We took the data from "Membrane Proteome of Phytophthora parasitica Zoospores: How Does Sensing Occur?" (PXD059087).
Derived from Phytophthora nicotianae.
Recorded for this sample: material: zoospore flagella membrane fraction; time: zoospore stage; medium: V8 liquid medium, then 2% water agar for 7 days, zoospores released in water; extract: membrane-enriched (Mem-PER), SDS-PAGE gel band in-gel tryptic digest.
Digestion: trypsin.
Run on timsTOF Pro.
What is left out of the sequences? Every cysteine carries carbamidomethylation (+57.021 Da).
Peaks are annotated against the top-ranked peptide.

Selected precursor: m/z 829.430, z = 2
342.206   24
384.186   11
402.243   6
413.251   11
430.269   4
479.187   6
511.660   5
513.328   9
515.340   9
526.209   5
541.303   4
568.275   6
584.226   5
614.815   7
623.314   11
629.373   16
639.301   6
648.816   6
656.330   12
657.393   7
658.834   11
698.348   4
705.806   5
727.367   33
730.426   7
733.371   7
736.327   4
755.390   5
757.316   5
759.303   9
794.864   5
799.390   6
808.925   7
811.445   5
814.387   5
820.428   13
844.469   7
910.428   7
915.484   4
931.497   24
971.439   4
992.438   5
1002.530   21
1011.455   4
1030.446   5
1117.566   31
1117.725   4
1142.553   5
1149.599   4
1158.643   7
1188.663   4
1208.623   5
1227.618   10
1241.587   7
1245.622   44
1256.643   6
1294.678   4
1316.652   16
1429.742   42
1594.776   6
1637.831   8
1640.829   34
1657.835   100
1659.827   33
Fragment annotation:
342.21  b_3
402.24  y_3
515.34  y_4
541.30  b_5
623.31  y_11^2+
629.37  y_5
639.30  b_6-NH3
656.33  b_6
658.83  y_12^2+
727.37  b_7
730.43  y_6
814.39  b_8
820.43  p-H2O^2+
844.47  y_7
910.43  b_9-H2O
931.50  y_8
1002.53  y_9
1011.46  b_10-H2O
1117.57  y_10
1227.62  y_11-H2O
1245.62  y_11
1316.65  y_12
1429.74  y_13
Peptide call: DLLAQDASNTNLQVR
Confidence: 99%
Close rivals: n/a
Theoretical neutral mass: 1656.8431 Da
Bonds covered: 11 of 14
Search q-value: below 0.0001
Observed mass: 1656.845 Da
Residues the ladder does not order: D1-L2, Q13-R15